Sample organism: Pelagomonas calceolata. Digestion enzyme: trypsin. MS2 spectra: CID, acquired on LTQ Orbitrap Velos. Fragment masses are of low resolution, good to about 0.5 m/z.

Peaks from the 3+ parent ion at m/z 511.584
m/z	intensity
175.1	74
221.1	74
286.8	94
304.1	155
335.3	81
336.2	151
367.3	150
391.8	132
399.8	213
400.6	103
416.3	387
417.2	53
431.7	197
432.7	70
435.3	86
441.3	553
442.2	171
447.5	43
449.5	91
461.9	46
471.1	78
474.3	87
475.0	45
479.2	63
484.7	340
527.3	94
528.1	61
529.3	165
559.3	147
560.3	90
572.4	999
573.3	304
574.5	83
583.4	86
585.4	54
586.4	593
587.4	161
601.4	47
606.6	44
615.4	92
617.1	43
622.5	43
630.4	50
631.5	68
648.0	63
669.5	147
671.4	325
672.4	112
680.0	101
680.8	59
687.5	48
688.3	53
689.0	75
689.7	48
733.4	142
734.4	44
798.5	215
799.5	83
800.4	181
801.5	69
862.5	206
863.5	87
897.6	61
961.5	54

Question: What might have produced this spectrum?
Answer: {"(+229.16)-ADLGM(+15.99)EVMHER": 0.99}

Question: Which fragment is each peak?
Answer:
* 572.4 = y4
* 586.4 = b4
* 441.3 = y3
* 416.3 = b2
* 671.4 = y5
* 573.3 = y4 M+1
* 862.5 = b6
* 431.7 = b6++
* 800.4 = y6
* 442.2 = y3 M+1
* 529.3 = b3
* 587.4 = b4 M+1
* 304.1 = y2
* 336.2 = y5++
* 367.3 = b5++
* 559.3 = y9++
* 733.4 = b5
* 391.8 = y6-H2O++
* 672.4 = y5 M+1
* 680.0 = b10++
* 286.8 = y4++
* 615.4 = b9++
* 863.5 = b6 M+1
* 474.3 = y7++
* 175.1 = y1
* 221.1 = y3++
* 801.5 = y6 M+1
* 961.5 = b7
* 417.2 = b2 M+1
* 734.4 = b5 M+1
* 617.1 = y10++

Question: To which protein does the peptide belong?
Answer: Photosystem II protein D1 (psbA, B5AID7), residues 231 to 241.